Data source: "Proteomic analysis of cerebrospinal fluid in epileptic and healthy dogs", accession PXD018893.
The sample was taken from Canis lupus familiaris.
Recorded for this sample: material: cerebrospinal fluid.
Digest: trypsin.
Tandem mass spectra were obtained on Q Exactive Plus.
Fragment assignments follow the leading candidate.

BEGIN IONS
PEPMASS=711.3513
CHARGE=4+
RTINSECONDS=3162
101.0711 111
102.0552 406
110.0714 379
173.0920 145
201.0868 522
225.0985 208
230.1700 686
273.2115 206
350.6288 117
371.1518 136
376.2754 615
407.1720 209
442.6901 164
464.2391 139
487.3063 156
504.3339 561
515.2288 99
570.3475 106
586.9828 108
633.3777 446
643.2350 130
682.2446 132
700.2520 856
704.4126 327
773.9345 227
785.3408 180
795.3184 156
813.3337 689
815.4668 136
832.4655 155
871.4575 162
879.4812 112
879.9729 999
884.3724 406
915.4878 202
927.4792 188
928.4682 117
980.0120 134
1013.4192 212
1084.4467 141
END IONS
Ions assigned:
* 101.0711 = Imm-Q
* 102.0552 = Imm-E
* 110.0714 = Imm-H
* 173.0920 = int AE-CO
* 201.0868 = int AE
* 225.0985 = b2
* 230.1700 = cleaved tag
* 350.6288 = b7²⁺
* 376.2754 = y1
* 407.1720 = b8²⁺
* 442.6901 = b9²⁺
* 487.3063 = y2-NH3
* 504.3339 = y2
* 570.3475 = int PDK(tmt)
* 586.9828 = y11³⁺
* 633.3777 = y3
* 643.2350 = b6
* 682.2446 = b7-H2O
* 700.2520 = b7
* 704.4126 = y4
* 773.9345 = y9²⁺
* 785.3408 = a8
* 795.3184 = b8-H2O
* 813.3337 = b8
* 832.4655 = y5
* 871.4575 = y11-NH3²⁺
* 879.9729 = y11²⁺
* 884.3724 = b9
* 915.4878 = y12²⁺
* 980.0120 = y13²⁺
* 1013.4192 = b10
* 1084.4467 = b11
First choice: HSSSEDGLAEAPDK(tmt)QNDQAEQK(tmt) (secure)
Chemical formula: C111[13C]8H190N32[15N]2O46; Calculated monoisotopic mass: 2841.3783 Da; Error: -0.8 ppm; Share of listed intensity explained: 90%; Bond coverage: 13 of 21; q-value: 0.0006; Order taken from the database: H1-S2, S3-D6, P12-D13, K14-D17